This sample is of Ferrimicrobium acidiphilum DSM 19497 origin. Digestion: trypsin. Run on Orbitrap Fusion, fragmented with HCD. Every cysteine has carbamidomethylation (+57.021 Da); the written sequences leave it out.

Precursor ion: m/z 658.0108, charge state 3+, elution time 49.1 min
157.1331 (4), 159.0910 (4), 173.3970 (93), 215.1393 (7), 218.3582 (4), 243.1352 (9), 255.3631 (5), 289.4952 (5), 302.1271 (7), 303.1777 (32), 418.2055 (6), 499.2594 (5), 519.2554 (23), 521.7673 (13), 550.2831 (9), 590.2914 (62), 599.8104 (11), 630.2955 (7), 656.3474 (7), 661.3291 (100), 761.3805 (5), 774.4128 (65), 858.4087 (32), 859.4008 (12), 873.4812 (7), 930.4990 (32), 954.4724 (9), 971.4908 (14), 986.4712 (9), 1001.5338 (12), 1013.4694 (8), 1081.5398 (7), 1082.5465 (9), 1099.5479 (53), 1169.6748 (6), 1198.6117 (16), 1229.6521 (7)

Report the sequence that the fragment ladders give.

With m/z 658.0108 and charge 3+, the precursor has a neutral mass of 1971.011 Da.

y ladder from the C-terminus, baseline water + proton = 19.018:
y2 303.1777: +284.1599 = a gap that could be Q + R
y3 418.2055: +115.0278 = D
y4 519.2554: +101.0499 = T
y5 590.2914: +71.0360 = A
y6 661.3291: +71.0377 = A
y7 774.4128: +113.0837 = L/I
y8 873.4812: +99.0684 = V
y9 930.4990: +57.0178 = G
y10 1001.5338: +71.0348 = A
y12 1229.6521: +228.1183 = a gap that could be D + L/I, or E + V
What is left from the last y ion to MH+: 742.37 = residues not identified by this step

The b-ion series, read from the N-terminus, with a start of 1.007 (one proton):
b2 243.1352: +242.1279 = a gap that could be E + L/I, or K + N
b? 499.2594: +256.1242 = tentatively Q + Q
b? 630.2955: +131.0361 = M
b? 858.4087: +228.1132 = a gap that could be D + L/I, or E + V, or M + P
b? 971.4908: +113.0821 = L/I
b? 1099.5479: +128.0571 = a gap that could be Q, or A + G
b? 1198.6117: +99.0638 = V

b 630.2955 plus y 1229.6521 differs from the neutral mass plus two protons by 113.08 = L/I
b 858.4087 plus y 1229.6521 differs from the neutral mass plus two protons by 115.04 = D

These steps get as far as (242.1279 Da)(256.1242 Da)MLDLAGVLAATD(284.1599 Da), leaving the gaps open. Mass does not tell L from I, so L stands for either.

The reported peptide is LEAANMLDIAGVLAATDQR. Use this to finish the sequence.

242.1279: LE, 242.127 by calculation
256.1242: AAN, 256.117 by calculation
284.1599: QR, 284.160 by calculation
Peptide mass: 1971.010 Da (calculated).

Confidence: high
Explained peaks: {"y2 +QR": 303.1777, "y3 +D": 418.2055, "y4 +T": 519.2554, "y5 +A": 590.2914, "y6 +A": 661.3291, "y7 +L": 774.4128, "y8 +V": 873.4812, "y9 +G": 930.4990, "y10 +A": 1001.5338, "y12 +DI": 1229.6521, "b2 +LE": 243.1352, "b5 +AAN": 499.2594, "b6 +M": 630.2955, "b8 +LD": 858.4087, "b9 +I": 971.4908, "b11 +AG": 1099.5479, "b12 +V": 1198.6117, "b9-NH3": 954.4724, "b11-H2O": 1081.5398, "a2": 215.1393, "b11-H2O M+1": 1082.5465}